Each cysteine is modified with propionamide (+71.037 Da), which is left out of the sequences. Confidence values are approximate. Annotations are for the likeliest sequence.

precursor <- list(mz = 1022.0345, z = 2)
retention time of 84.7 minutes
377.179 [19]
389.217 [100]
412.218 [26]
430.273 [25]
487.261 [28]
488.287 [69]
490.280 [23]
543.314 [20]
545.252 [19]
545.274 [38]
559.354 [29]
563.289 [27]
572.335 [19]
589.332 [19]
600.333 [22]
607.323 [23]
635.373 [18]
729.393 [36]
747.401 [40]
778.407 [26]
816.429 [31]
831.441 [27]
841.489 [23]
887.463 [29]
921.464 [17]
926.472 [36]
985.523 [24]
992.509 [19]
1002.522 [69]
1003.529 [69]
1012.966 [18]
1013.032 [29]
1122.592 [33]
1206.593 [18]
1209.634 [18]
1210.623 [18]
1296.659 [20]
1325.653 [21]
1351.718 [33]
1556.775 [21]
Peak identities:
- y4, 430.273
- y8, 926.472
- y10, 1122.592
- y11, 1209.634
- y12, 1296.659
- b3, 389.217
- b4, 488.287
- b5, 589.332
- b7, 747.401
- b9, 921.464
- b7-H2O, 729.393
- b8-H2O, 816.429
- b10-H2O, 1002.522
- precursor-H2O(2+), 1013.032
- b10-H2O M+1, 1003.529
Rank 1: LQFVTGTSSVPYEGFAALR (0.90)
Calculated mass: 2042.0473 Da
Explained intensity: 51%
Protein: E3 ubiquitin-protein ligase HECW1 (HECW1, Q76N89)
Residues: 1531-1549
Protein's organism: Homo sapiens
Neutral mass: 2042.054 Da

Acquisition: Sample: Homo sapiens. Sample details: material: cerebral cortex; clinical group: chronic traumatic encephalopathy; extract: sarkosyl-insoluble fraction. Protease used: trypsin. Tandem mass spectra were obtained on timsTOF Pro.